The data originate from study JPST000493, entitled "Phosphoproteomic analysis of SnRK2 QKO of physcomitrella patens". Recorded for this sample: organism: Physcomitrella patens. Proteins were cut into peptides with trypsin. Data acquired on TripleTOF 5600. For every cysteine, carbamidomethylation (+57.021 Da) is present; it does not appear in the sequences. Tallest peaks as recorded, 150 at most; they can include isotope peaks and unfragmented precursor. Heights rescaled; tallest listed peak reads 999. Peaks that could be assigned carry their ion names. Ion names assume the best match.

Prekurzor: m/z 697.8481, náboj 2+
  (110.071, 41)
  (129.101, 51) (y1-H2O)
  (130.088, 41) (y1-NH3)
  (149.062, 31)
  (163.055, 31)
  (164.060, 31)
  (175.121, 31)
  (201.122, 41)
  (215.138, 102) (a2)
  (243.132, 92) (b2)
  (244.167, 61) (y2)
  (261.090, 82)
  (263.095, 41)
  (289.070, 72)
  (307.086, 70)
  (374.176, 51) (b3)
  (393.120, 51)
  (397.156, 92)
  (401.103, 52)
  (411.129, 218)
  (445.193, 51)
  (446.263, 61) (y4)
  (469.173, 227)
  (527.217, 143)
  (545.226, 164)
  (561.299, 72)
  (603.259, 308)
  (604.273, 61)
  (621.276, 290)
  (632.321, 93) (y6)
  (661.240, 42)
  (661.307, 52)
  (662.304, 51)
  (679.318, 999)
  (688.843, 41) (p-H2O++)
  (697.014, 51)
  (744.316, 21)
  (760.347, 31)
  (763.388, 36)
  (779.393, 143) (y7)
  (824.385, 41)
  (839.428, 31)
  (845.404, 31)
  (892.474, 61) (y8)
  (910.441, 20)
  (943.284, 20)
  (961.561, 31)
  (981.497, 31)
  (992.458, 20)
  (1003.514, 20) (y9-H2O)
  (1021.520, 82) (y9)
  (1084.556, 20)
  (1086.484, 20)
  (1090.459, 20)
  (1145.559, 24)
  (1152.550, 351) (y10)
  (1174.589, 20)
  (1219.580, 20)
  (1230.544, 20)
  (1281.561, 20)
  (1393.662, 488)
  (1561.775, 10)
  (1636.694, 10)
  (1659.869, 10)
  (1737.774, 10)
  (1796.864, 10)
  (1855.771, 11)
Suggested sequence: IEMELFADTTPK
How sure: 99%
Not ruled out: nothing close
Modified residues: none; Elemental formula: C62H99N13O21S; Share of listed intensity explained: 22%; Bonds covered: 7 of 11; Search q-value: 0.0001; Precursor neutral mass: 1393.682 Da; Residues the ladder does not order: I1-E2, A7-D8, P11-K12